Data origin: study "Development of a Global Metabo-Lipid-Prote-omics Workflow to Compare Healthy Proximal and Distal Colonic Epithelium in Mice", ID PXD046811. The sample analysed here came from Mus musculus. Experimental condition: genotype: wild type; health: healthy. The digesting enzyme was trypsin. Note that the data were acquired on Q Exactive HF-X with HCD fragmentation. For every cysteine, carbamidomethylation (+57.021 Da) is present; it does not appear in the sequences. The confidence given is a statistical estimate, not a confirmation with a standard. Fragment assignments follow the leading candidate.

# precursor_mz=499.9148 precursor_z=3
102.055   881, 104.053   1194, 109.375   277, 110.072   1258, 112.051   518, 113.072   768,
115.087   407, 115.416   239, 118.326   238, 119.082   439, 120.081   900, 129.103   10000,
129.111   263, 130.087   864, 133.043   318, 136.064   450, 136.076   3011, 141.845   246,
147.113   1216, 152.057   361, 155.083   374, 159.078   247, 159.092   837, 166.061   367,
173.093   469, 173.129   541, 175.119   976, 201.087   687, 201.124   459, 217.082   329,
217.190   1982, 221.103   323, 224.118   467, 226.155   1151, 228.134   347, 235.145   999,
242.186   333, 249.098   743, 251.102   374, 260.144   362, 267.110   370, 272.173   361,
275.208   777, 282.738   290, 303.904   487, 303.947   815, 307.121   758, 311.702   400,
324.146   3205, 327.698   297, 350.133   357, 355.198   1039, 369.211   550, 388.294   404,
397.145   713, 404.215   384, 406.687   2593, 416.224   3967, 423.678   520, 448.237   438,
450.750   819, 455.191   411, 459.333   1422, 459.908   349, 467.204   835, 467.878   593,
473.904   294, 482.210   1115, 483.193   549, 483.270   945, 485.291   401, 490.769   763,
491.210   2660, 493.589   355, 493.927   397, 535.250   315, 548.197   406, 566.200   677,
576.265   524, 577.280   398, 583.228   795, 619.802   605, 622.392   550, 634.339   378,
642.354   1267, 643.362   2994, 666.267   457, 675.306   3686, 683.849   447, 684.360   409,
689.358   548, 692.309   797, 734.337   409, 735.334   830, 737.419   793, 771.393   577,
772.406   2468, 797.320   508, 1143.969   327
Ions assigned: y(1)-H2O 129.103; imm. Y 136.076; y(4) 459.333; y(1) 147.113; imm. M 104.053; imm. E 102.055; y(1)-NH3 130.087; y(6) 737.419; y(2) 275.208; y(11) 2+ 619.802; y(6) 2+ 369.211; y(5) 622.392; y(12) 2+ 683.849; y(3) 388.294; y(5) 2+ 311.702; b(2) 260.144
Best hit: MKAEDGEN(deam)YAIKK
Estimated confidence: very likely
Not ruled out: none in contention
Precursor error: +3.0 ppm; Intensity explained: 27%; Backbone bonds with an ion: 8 of 12; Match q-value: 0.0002; Source protein: Tubulin-specific chaperone A (Tbca, P48428); Precursor neutral mass: 1496.723 Da; Order not shown by the fragments: A3-E7